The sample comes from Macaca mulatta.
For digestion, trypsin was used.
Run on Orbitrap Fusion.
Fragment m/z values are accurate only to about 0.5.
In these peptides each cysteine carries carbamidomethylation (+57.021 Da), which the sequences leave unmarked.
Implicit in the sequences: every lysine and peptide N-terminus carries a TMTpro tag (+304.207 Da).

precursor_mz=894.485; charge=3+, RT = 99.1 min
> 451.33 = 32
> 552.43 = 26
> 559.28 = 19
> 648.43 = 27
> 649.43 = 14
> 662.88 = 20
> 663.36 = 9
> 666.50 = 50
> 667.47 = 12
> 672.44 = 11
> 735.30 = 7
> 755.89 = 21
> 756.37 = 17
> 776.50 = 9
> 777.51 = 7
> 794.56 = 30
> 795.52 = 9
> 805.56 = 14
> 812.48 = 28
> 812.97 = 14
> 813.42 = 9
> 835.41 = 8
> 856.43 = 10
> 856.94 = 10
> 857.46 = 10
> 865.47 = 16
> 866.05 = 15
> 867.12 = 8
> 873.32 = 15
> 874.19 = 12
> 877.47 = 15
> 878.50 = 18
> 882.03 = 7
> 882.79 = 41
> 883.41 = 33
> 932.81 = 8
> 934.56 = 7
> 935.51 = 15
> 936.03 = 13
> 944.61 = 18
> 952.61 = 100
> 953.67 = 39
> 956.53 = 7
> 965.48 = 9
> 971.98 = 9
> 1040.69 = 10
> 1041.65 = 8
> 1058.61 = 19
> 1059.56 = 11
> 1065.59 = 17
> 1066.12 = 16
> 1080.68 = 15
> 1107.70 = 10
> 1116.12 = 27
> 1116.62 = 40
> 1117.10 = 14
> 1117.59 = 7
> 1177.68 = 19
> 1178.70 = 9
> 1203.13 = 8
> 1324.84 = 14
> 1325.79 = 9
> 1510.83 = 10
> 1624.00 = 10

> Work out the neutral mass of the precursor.
By the relation M = (m/z − 1.00728) × 3, M is 2680.433 Da.

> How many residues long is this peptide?
A total of 19 residues.

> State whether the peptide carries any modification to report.
The answer is no.

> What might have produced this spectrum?
TLQGTFPGAFGELYTQNTK (0.99)

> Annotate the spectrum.
y1 451.33, y2 552.43, y3-H2O 648.43, b10^2 662.88, y3 666.50, y3 13C 667.47, b12^2 755.89, y4-H2O 776.50, y4 794.56, y4 13C 795.52, b5 805.56, b13^2 812.48, y13^2 865.47, y5-NH3 878.50, b6-H2O 934.56, b15-H2O^2 or b6-NH3 935.51, b15^2 944.61, b6 952.61, b6 13C 953.67, y6-H2O 1040.69, y6 1058.61, y6 13C 1059.56, b17^2 1065.59, b18^2 1116.12, b9 1177.68, b9 13C 1178.70, b10 1324.84, b10 13C 1325.79, b12 1510.83, b13 1624.00